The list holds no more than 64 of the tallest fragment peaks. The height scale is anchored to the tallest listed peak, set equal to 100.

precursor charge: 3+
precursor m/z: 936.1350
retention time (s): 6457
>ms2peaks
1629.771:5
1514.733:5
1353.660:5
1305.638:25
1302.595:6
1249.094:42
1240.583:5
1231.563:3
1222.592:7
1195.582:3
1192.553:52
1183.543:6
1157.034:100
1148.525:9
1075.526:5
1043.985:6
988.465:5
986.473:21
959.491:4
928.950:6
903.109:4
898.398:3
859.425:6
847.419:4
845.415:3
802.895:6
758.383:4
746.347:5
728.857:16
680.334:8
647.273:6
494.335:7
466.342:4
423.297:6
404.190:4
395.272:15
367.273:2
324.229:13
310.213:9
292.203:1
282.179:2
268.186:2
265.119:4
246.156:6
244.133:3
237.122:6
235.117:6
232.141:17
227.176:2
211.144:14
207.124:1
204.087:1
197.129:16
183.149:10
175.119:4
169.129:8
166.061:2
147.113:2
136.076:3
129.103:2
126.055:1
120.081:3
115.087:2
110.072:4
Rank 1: VPLLAPEDGREDVIANEELVNEGDGR (99%)
Mods: none | Calculated monoisotopic mass: 2805.3781 Da | Matched intensity: 74% | Bonds covered: 18 of 25 | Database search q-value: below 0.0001 | Source protein: Protein arginine N-methyltransferase 5 (PRMT5, A0A8V0XMM6) | Location: 253-278
Assigned peaks:
  175.119 y1 +R
  232.141 y2 +G
  404.190 y4 +GD
  647.273 y6 +NE
  746.347 y7 +V
  859.425 y8 +L
  988.465 y9 +E
  1231.563 y11 +NE
  1302.595 y12 +A
  1514.733 y14 +VI
  1629.771 y15 +D
  986.473 y18++ +GRE
  1043.985 y19++ +D
  1157.034 y21++ +PE
  1192.553 y22++ +A
  1249.094 y23++ +L
  1305.638 y24++ +L
  903.109 y25+++ +P
  197.129 b2 +VP
  310.213 b3 +L
  423.297 b4 +L
  494.335 b5 +A
  1148.525 y21-NH3++
  1183.543 y22-H2O++
  1240.583 y23-NH3++
  292.203 b3-H2O
  466.342 a5
  183.149 PL-CO internal
  211.144 PL internal
  227.176 LL internal
  282.179 LAP internal
  324.229 PLL internal

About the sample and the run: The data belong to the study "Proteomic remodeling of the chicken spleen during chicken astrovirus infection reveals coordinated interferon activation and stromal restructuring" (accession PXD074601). This sample is of Gallus gallus origin. Sample conditions: strain: specific-pathogen-free White Leghorn; material: spleen; time: 4 days post-infection. Protease for the digest: trypsin. MS/MS acquired on Q Exactive.